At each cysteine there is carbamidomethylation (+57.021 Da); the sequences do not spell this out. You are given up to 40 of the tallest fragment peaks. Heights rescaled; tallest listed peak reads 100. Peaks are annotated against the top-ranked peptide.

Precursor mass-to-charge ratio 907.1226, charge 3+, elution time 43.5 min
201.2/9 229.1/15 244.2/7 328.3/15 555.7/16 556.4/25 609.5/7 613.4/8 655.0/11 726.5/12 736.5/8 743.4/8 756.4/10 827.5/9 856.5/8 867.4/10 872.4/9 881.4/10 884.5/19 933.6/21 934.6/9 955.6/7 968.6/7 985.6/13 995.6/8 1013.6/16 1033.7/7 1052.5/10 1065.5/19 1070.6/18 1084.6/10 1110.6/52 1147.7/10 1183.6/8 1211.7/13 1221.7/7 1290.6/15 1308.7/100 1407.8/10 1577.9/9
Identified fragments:
* 201.2 = a2
* 229.1 = b2
* 244.2 = y2
* 328.3 = b3
* 556.4 = b5
* 609.5 = y5
* 613.4 = b6
* 655.0 = y12++
* 726.5 = b7
* 756.4 = y6
* 827.5 = y7 or b8
* 867.4 = y8-NH3
* 884.5 = y8
* 985.6 = a10
* 995.6 = b10-H2O or y9-H2O
* 1013.6 = y9 or b10
* 1052.5 = b11-H2O
* 1070.6 = b11
* 1110.6 = y10
* 1183.6 = b12
* 1211.7 = y11
* 1290.6 = y12-H2O
* 1308.7 = y12
* 1407.8 = y13
Top hit: DLVLDGLTDAGLEVPTPEGAFYAMPK
Match confidence: almost certain
Calculated monoisotopic mass: 2718.3462 Da | Mass error: -0.1 ppm | Precursor neutral mass: 2718.346 Da

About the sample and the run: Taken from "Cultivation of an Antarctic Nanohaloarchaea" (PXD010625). The sample: run type: fraction series; organism: Candidatus Nanohaloarchaeum antarcticus with Halorubrum lacusprofundi (enrichment co-culture); material: cells (whole cell protein extract); extract: SDS-PAGE gel slice, in-gel trypsin digest; fraction: gel slice 52-95 kDa. Cleavage enzyme: trypsin. Mass spectrometer used: Orbitrap Fusion Lumos. Low-resolution MS/MS; allow 0.5 m/z on fragment masses.